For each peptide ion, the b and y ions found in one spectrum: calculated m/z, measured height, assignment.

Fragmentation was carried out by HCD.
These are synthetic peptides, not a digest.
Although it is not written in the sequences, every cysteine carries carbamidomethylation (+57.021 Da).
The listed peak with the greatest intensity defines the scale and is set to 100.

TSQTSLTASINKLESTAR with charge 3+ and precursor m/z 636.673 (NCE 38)
175.119	37	y1
189.087	34	b2
246.156	6	y2
282.143	3	y5(2+)
317.146	12	b3
402.732	5	y7(2+)
434.236	54	y4
459.754	6	y8(2+)
559.812	19	y10(2+)
563.278	72	y5
595.330	17	y11(2+)
645.854	45	y12(2+)
676.362	86	y6
702.396	19	y13(2+)
719.357	3	b7
745.912	18	y14(2+)
796.436	12	y15(2+)
804.457	36	y7
918.500	100	y8
1031.584	32	y9
1118.616	57	y10
1189.654	44	y11
1290.701	38	y12
1403.785	6	y13

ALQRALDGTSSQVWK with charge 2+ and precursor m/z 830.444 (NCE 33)
147.113	30	y1
185.128	5	b2
313.187	1	b3
333.192	100	y2
432.261	17	y3
463.756	8	b9(2+)
469.288	9	b4
507.272	4	b10(2+)
540.325	4	b5
550.788	5	b11(2+)
614.818	9	b12(2+)
647.351	5	y5
653.409	15	b6
664.352	5	b13(2+)
734.383	5	y6
738.384	2	y13(2+)
757.392	8	b14(2+)
768.436	97	b7
825.458	5	b8
892.452	28	y8
926.505	20	b9
1007.479	5	y9
1013.537	12	b10
1100.569	20	b11
1120.563	2	y10
1191.600	5	y11
1228.628	49	b12
1327.696	57	b13
1513.776	8	b14

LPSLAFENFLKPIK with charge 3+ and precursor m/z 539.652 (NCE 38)
147.113	39	y1
211.144	57	b2
298.176	24	b3
357.250	100	y3
373.252	8	y6(2+)
485.345	41	y4
494.795	8	y8(2+)
568.329	26	y9(2+)
598.429	30	y5
603.848	31	y10(2+)
660.390	15	y11(2+)
703.906	26	y12(2+)
745.497	17	y6
752.432	9	y13(2+)
859.540	20	y7
988.583	29	y8
1135.651	23	y9
1206.688	26	y10

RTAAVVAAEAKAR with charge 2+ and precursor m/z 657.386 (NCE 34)
175.119	100	y1
246.156	9	y2
258.156	7	b2
329.193	5	b3
335.206	6	b7(2+)
370.724	5	b8(2+)
374.251	6	y3
400.230	5	b4
435.246	3	b9(2+)
445.288	68	y4
457.775	2	y9(2+)
499.299	6	b5
570.330	28	b12(2+)
574.331	4	y5
579.336	7	y12(2+)
598.367	10	b6
645.368	12	y6
669.404	13	b7
716.405	25	y7
740.441	12	b8
815.473	28	y8
869.484	64	b9
914.542	15	y9
940.521	30	b10
985.579	10	y10
1056.616	21	y11
1068.616	16	b11
1139.653	26	b12
1157.664	53	y12

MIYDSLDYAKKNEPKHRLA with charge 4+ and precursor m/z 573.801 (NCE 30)
245.132	26	b2
359.240	6	y3
361.227	31	y6(2+)
482.770	5	y8(2+)
485.612	5	y12(3+)
496.299	23	y4
523.955	5	y13(3+)
546.817	14	y9(2+)
561.649	13	y14(3+)
590.660	42	y15(3+)
610.865	19	y10(2+)
629.002	34	y16(3+)
646.383	24	y11(2+)
683.357	100	y17(3+)
721.052	7	y18(3+)
721.447	31	y6
727.915	41	y12(2+)
785.428	80	y13(2+)
841.970	20	y14(2+)
850.489	6	y7
885.487	59	y15(2+)
943.000	51	y16(2+)
964.532	12	y8
1024.532	12	y17(2+)
1092.627	7	y9

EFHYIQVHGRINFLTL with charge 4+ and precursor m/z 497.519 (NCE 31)
132.102	100	y1
233.150	11	y2
414.177	25	b3
498.925	30	b12(3+)
525.300	5	y13(3+)
547.948	42	b13(3+)
570.986	16	y14(3+)
577.241	17	b4
585.642	7	b14(3+)
619.325	5	b15(3+)
634.320	8	b10(2+)
747.884	96	b12(2+)
818.383	14	b6
821.418	80	b13(2+)
877.960	14	b14(2+)
917.452	7	b7

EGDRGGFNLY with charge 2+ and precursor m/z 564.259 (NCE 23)
182.081	85	y1
187.071	1	b2
295.165	35	y2
302.098	1	b3
409.208	6	y3
417.180	57	b8(2+)
458.199	3	b4
473.723	90	b9(2+)
499.738	1	y9(2+)
515.221	1	b5
572.242	3	b6
670.320	1	y6
719.311	12	b7
826.421	1	y7
833.354	100	b8
941.448	1	y8
946.438	66	b9
998.469	1	y9